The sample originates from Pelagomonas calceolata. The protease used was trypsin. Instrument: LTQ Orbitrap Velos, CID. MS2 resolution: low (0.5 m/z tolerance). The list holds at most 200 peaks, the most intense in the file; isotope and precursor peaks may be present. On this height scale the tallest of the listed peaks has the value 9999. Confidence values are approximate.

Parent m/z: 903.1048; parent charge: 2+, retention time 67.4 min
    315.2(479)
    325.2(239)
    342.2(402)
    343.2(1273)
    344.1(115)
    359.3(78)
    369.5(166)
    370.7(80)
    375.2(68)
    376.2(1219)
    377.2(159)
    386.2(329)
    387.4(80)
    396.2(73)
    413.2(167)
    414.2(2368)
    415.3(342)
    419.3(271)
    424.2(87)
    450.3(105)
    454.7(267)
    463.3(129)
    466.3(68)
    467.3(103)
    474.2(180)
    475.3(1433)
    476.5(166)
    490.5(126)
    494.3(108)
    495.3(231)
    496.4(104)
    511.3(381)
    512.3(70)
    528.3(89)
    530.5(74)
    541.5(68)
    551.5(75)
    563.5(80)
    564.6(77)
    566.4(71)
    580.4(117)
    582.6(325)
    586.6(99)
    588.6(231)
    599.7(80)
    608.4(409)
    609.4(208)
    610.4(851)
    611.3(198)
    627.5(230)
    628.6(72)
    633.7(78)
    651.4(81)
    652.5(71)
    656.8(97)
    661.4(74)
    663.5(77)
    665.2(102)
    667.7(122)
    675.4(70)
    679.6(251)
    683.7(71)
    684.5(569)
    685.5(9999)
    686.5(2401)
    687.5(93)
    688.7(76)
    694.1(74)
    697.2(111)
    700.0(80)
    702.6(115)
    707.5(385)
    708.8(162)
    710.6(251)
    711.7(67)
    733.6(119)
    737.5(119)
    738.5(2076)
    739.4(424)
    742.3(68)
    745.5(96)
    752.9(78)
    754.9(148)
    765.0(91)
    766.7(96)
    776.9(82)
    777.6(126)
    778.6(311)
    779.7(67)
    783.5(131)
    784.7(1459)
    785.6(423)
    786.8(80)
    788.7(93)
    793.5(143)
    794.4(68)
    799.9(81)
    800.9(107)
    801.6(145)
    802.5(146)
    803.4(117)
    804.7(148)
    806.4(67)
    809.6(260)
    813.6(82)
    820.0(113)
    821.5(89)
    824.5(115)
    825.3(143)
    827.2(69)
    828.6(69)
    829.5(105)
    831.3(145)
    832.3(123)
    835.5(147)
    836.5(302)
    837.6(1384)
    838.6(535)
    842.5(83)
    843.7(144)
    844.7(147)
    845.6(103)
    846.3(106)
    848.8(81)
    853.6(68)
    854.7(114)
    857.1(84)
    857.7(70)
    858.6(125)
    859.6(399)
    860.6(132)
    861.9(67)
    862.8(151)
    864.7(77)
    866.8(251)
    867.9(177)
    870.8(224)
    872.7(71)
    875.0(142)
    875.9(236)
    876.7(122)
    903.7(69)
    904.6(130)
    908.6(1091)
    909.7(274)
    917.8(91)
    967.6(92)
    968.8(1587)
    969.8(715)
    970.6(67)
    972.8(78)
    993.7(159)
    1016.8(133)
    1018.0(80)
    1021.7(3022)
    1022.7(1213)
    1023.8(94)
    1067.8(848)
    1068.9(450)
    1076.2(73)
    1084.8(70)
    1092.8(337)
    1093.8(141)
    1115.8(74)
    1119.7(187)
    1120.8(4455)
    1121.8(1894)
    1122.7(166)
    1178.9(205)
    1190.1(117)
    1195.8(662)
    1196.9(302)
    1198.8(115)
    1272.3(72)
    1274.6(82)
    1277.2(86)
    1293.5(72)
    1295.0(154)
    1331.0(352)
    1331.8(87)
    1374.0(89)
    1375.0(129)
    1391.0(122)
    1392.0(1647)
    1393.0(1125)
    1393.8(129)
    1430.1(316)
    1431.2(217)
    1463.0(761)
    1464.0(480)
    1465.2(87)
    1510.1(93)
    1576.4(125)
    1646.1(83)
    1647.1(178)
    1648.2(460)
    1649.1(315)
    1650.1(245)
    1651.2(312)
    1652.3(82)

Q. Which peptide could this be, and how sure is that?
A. [TMT6plex]-IAPVQVALVPIVK[TMT6plex]
Confidence: 99%
Not ruled out: none close

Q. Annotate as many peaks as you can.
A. b1 at 343.2, y1 at 376.2, y1 isotope at 377.2, b2 at 414.2, b2 isotope at 415.3, y2 at 475.3, y2 isotope at 476.5, b3 at 511.3, b3 isotope at 512.3, y3 at 588.6, b4 at 610.4, b4 isotope at 611.3, y4 at 685.5, y4 isotope at 686.5, a5 at 710.6, b5 at 738.5, b5 isotope at 739.4, y5 at 784.7, y5 isotope at 785.6, a6 at 809.6, b6 at 837.6, b6 isotope at 838.6, b7 at 908.6, b7 isotope at 909.7, y7 at 968.8, y7 isotope at 969.8, b8 at 1021.7, b8 isotope at 1022.7, y8 at 1067.8, y8 isotope at 1068.9, a9 at 1092.8, b9 at 1120.8, b9 isotope at 1121.8, y9 at 1195.8, y9 isotope at 1196.9, b11 at 1331.0, b11 isotope at 1331.8, y11 at 1392.0, y11 isotope at 1393.0, b12 at 1430.1, b12 isotope at 1431.2, y12 at 1463.0, y12 isotope at 1464.0

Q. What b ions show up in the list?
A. b1, b2, b3, b4, b5, b6, b7, b8, b9, b11 and b12.

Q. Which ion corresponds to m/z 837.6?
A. Peak at m/z 837.6, assigned b6: the first 6 residues (IAPVQV), charge 1+.

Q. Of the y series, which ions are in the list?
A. y1, y2, y3, y4, y5, y7, y8, y9, y11 and y12.